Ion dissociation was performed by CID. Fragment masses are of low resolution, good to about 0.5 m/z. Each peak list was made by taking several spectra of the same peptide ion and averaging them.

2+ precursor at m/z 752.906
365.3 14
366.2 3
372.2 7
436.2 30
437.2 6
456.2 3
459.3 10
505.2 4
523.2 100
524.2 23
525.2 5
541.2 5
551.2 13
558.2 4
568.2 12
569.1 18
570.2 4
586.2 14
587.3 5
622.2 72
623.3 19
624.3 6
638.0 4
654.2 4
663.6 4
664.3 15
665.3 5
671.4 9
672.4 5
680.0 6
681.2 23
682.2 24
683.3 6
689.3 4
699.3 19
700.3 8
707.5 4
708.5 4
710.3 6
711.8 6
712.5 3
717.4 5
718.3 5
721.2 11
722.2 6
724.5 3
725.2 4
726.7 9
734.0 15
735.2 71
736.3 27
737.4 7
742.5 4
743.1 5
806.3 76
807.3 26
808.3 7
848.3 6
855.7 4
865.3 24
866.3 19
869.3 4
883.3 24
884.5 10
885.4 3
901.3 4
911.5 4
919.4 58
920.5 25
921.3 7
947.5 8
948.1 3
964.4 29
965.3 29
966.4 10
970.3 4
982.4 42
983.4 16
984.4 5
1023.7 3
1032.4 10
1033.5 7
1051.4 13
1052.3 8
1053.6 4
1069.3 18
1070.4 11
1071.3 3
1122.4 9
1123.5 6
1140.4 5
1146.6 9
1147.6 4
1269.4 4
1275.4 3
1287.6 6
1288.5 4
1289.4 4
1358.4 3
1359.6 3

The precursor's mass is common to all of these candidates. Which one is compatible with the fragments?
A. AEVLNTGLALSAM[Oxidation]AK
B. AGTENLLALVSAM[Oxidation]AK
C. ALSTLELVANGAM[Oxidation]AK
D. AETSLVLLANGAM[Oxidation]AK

B, sequence AGTENLLALVSAM[Oxidation]AK. Matched b and y ions stand at 11 for A, 21 for B, 7 for C and 7 for D.

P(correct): 99%
Peak labels: 365.3 y3, 366.2 y3 iso1, 436.2 y4, 437.2 y4 iso1, 505.2 y5-H2O, 523.2 y5, 524.2 y5 iso1, 558.2 a6, 568.2 b6-H2O, 569.1 b6-NH3, 570.2 b6-NH3 iso1, 586.2 b6, 587.3 b6 iso1, 622.2 y6, 623.3 y6 iso1, 681.2 b7-H2O, 682.2 b7-NH3, 683.3 b7-NH3 iso1, 699.3 b7, 700.3 b7 iso1, 718.3 y7-NH3, 735.2 y7, 736.3 y7 iso1, 806.3 y8, 807.3 y8 iso1, 865.3 b9-H2O, 883.3 b9, 901.3 y9-H2O, 919.4 y9, 920.5 y9 iso1, 964.4 b10-H2O, 982.4 b10, 983.4 b10 iso1, 1032.4 y10, 1033.5 y10 iso1, 1051.4 b11-H2O, 1052.3 b11-H2O iso1, 1069.3 b11, 1070.4 b11 iso1, 1122.4 b12-H2O, 1140.4 b12, 1146.6 y11, 1147.6 y11 iso1, 1287.6 b13, 1288.5 b13 iso1, 1359.6 y13-NH3